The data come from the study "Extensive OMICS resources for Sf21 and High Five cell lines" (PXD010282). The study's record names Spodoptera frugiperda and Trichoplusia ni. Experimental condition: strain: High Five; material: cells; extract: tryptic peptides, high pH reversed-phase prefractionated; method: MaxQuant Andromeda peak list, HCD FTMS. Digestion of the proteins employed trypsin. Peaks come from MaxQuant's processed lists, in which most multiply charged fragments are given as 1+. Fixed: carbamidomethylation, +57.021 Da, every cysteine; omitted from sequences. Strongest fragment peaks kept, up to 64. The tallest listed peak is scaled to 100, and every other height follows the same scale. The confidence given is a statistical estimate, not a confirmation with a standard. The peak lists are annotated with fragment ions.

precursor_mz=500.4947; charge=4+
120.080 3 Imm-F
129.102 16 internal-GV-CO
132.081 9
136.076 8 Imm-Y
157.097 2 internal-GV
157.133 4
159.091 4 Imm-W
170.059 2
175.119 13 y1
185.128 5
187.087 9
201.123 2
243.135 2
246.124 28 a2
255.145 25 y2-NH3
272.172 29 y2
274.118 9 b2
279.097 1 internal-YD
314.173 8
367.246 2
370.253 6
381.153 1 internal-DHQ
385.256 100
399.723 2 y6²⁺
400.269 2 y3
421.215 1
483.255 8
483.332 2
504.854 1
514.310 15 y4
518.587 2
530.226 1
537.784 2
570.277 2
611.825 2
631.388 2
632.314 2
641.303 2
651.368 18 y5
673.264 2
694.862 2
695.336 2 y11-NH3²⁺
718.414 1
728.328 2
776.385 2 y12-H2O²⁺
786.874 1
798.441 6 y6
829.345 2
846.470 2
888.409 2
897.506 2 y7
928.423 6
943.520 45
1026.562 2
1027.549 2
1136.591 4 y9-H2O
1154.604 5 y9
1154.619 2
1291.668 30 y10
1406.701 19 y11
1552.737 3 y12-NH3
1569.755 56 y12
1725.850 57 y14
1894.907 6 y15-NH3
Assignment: SWGVYDHQEVFHNKPR (98%)
Chemical formula: C91H127N27O25
Calculated mass: 1997.9496 Da
Error: +0.0 ppm
Share of listed intensity explained: 60%
Bond coverage: 12 of 15
Source protein: Nuclear cap-binding protein subunit 3 (LOC113506120, A0A7E5WVB3)
Location: 228-243
Observed mass: 1997.950 Da
Order not shown by the fragments: S1-W2, G3-V4, Q8-E9